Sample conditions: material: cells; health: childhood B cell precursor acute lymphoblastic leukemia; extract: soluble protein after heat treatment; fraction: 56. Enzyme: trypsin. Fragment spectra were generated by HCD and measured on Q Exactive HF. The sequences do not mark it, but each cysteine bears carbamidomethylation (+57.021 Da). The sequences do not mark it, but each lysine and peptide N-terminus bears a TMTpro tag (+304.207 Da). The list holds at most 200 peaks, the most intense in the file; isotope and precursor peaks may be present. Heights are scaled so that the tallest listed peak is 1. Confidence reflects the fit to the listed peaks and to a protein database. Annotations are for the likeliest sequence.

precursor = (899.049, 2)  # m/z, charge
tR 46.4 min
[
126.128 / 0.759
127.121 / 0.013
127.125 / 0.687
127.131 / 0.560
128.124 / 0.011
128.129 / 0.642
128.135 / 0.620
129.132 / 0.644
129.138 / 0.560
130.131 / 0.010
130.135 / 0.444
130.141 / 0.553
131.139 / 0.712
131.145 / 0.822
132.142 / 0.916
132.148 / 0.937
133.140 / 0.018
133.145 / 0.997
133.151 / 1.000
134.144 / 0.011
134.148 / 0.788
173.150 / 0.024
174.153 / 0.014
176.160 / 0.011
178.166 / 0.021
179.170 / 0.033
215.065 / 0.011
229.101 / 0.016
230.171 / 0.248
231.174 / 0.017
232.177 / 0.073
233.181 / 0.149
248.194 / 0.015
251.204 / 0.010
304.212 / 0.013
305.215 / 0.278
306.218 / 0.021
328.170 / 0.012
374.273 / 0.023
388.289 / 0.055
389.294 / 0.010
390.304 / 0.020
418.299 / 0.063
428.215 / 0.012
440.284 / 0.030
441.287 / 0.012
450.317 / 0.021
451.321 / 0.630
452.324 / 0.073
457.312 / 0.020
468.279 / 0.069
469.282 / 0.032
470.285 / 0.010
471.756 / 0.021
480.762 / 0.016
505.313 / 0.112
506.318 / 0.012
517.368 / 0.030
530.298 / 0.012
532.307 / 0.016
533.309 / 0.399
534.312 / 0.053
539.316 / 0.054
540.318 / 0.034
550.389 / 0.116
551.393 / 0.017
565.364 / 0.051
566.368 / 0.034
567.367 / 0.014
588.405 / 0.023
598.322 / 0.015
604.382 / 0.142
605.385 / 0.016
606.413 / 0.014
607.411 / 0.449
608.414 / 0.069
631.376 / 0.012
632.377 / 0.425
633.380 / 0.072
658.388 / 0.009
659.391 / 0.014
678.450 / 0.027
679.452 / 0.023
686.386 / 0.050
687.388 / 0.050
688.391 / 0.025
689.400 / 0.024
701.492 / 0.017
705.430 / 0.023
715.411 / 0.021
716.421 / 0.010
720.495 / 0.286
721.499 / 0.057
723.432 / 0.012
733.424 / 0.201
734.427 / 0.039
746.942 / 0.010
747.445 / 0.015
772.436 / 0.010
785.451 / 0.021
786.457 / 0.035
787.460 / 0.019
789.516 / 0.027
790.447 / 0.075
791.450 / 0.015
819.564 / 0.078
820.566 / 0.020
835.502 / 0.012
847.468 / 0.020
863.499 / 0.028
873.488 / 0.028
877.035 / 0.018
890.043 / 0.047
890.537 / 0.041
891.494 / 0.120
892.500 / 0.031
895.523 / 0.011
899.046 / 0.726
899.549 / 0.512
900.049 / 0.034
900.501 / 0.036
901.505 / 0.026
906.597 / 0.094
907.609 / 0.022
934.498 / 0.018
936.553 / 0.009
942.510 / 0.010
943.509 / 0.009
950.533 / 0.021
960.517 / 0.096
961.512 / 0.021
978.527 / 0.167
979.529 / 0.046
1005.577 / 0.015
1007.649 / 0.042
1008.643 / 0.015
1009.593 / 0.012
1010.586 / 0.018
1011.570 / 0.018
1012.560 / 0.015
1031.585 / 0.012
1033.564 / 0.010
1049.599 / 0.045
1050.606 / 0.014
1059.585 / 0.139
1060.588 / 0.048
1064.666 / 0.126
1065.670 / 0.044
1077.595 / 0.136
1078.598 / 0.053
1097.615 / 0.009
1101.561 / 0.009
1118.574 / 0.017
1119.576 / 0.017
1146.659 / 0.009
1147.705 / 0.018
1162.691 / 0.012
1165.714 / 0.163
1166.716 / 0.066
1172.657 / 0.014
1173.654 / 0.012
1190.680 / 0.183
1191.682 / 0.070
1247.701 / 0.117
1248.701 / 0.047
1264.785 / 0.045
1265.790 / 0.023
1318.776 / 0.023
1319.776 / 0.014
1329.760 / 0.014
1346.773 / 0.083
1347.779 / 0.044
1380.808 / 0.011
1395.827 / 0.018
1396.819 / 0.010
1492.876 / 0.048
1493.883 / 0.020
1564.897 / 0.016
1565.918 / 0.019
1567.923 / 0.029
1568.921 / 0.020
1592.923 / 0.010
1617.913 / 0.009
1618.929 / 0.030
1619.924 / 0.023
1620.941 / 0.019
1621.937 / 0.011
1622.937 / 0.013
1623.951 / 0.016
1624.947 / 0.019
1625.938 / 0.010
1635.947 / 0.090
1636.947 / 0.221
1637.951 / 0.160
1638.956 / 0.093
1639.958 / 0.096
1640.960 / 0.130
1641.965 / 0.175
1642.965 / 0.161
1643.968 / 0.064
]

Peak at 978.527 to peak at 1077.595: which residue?
The interval measures 99.068 and matches valine (V), residue mass 99.068.

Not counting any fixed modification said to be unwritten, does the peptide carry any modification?
No, nothing to report.

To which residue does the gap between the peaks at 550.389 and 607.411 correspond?
The residue matching the gap of 57.022 is glycine (G), residue mass 57.021.

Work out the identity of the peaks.
451.321 -> y1 +K; 550.389 -> y2 +V; 607.411 -> y3 +G; 720.495 -> y4 +L; 819.564 -> y5 +V; 906.597 -> y6 +S; 1007.649 -> y7 +T; 1064.666 -> y8 +G; 1165.714 -> y9 +T; 1264.785 -> y10 +V; 1395.827 -> y11 +M; 533.309 -> b2 +PM; 632.377 -> b3 +V; 733.424 -> b4 +T; 790.447 -> b5 +G; 891.494 -> b6 +T; 978.527 -> b7 +S; 1077.595 -> b8 +V; 1190.680 -> b9 +L; 1247.701 -> b10 +G; 1346.773 -> b11 +V; 1147.705 -> y9-H2O; 715.411 -> b4-H2O; 772.436 -> b5-H2O; 873.488 -> b6-H2O; 960.517 -> b7-H2O; 1059.585 -> b8-H2O; 374.273 -> a1; 505.313 -> a2; 604.382 -> a3; 705.430 -> a4; 863.499 -> a6; 950.533 -> a7; 1049.599 -> a8; 1162.691 -> a9; 1318.776 -> a11; 890.043 -> precursor-H2O^2; 899.046 -> precursor^2; 305.215 -> intact tag; 126.128 -> reporter ion; 127.121 -> reporter ion; 127.125 -> reporter ion; 127.131 -> reporter ion; 128.124 -> reporter ion; 128.129 -> reporter ion; 128.135 -> reporter ion; 129.132 -> reporter ion; 129.138 -> reporter ion; 130.131 -> reporter ion; 130.135 -> reporter ion; 130.141 -> reporter ion; 131.139 -> reporter ion; 131.145 -> reporter ion; 132.142 -> reporter ion; 132.148 -> reporter ion; 133.140 -> reporter ion; 133.145 -> reporter ion; 133.151 -> reporter ion; 134.144 -> reporter ion; 134.148 -> reporter ion; 306.218 -> intact tag 13C; 452.324 -> y1 13C; 506.318 -> a2 13C; 534.312 -> b2 13C; 551.393 -> y2 13C; 605.385 -> a3 13C; 608.414 -> y3 13C; 633.380 -> b3 13C; 721.499 -> y4 13C; 734.427 -> b4 13C; 791.450 -> b5 13C; 820.566 -> y5 13C; 890.537 -> precursor-H2O^2 13C; 892.500 -> b6 13C; 899.549 -> precursor^2 13C; 900.049 -> precursor^2 13C2; 907.609 -> y6 13C; 961.512 -> b7-H2O 13C; 979.529 -> b7 13C; 1050.606 -> a8 13C; 1060.588 -> b8-H2O 13C; 1065.670 -> y8 13C; 1078.598 -> b8 13C; 1166.716 -> y9 13C; 1191.682 -> b9 13C; 1248.701 -> b10 13C; 1265.790 -> y10 13C; 1319.776 -> a11 13C; 1347.779 -> b11 13C; 1396.819 -> y11 13C

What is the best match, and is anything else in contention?
PMVTGTSVLGVK (near certain, 99%)

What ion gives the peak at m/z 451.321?
Assignment for m/z 451.321: y1, i.e. the last residue (K), charge 1+.

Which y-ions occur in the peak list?
y1, y2, y3, y4, y5, y6, y7, y8, y9, y10 and y11.

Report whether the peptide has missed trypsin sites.
There are none.

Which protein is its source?
Proteasome subunit beta type-4 (PSMB4, P28070), residues 49 to 60.